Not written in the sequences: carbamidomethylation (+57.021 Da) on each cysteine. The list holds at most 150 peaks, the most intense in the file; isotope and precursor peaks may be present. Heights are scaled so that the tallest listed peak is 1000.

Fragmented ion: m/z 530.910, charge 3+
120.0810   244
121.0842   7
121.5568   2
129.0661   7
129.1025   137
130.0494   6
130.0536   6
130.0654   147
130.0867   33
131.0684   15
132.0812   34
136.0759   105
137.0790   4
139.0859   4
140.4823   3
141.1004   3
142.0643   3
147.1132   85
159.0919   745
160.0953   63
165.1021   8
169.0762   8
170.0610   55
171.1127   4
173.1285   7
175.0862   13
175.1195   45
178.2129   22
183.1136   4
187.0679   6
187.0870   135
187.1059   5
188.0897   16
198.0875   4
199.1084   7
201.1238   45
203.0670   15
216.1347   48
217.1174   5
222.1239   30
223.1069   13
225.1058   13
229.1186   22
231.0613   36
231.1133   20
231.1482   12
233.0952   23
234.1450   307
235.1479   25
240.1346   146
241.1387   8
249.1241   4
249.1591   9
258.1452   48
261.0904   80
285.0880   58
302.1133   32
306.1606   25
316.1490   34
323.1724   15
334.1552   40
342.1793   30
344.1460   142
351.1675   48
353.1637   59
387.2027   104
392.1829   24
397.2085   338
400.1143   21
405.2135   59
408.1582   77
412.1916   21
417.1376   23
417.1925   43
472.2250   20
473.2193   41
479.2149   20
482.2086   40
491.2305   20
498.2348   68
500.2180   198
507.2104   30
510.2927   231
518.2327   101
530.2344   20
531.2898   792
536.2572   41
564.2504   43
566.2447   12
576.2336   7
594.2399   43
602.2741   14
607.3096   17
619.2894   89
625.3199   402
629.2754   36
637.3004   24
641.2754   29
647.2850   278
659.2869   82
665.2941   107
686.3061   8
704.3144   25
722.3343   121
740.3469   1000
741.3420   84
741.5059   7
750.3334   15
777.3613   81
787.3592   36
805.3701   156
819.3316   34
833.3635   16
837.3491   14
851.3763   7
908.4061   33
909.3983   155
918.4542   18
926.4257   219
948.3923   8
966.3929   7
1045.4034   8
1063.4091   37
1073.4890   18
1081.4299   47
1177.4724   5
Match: EKMEFWDDLYSK [confident]
Chemical formula: C73H103N15O23S
Calculated monoisotopic mass: 1589.7072 Da
Protein: Juvenile hormone esterase-like isoform X1 (LOC113498447, A0A7E5W0T6)
Position in protein: 525-536
Species: Trichoplusia ni
Observed mass: 1589.708 Da
What each peak is:
mz,ion
120.0810,immonium F
121.0842,immonium F M+1
129.1025,y(1)-H2O
130.0867,y(1)-NH3
136.0759,immonium Y
137.0790,immonium Y M+1
147.1132,y(1)
159.0919,immonium W
160.0953,immonium W M+1
199.1084,y(3)++
201.1238,int. DL-CO
203.0670,int. DD-CO
216.1347,y(2)-H2O
217.1174,y(2)-NH3
229.1186,int. DL
231.0613,int. DD
233.0952,int. ME-CO
234.1450,y(2)
235.1479,y(2) M+1
240.1346,b(2)-H2O
241.1387,b(2)-H2O M+1
258.1452,b(2)
261.0904,int. ME
302.1133,int. WD
306.1606,int. FW-CO
334.1552,int. FW
344.1460,int. DDL
392.1829,int. DLY
397.2085,y(3)
408.1582,int. MEF
417.1376,int. WDD
479.2149,int. DLYS
500.2180,b(4)-H2O
507.2104,int. DDLY
510.2927,y(4)
518.2327,b(4)
536.2572,int. KMEF
594.2399,int. MEFW
607.3096,y(5)-H2O
625.3199,y(5)
637.3004,a(5)
647.2850,b(5)-H2O
665.2941,b(5)
722.3343,y(6)-H2O
740.3469,y(6)
833.3635,b(6)-H2O
851.3763,b(6)
909.3983,y(7)-NH3
926.4257,y(7)
948.3923,b(7)-H2O
1073.4890,y(8)
1081.4299,b(8)

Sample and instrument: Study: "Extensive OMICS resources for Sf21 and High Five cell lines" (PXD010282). Species in the dataset: Spodoptera frugiperda and Trichoplusia ni. Experimental condition: strain: High Five; material: cells; extract: tryptic peptides, high pH reversed-phase prefractionated; method: MaxQuant Andromeda peak list, HCD FTMS. Peptides were produced with trypsin as the protease. Peaks come from MaxQuant's processed lists, in which most multiply charged fragments are given as 1+.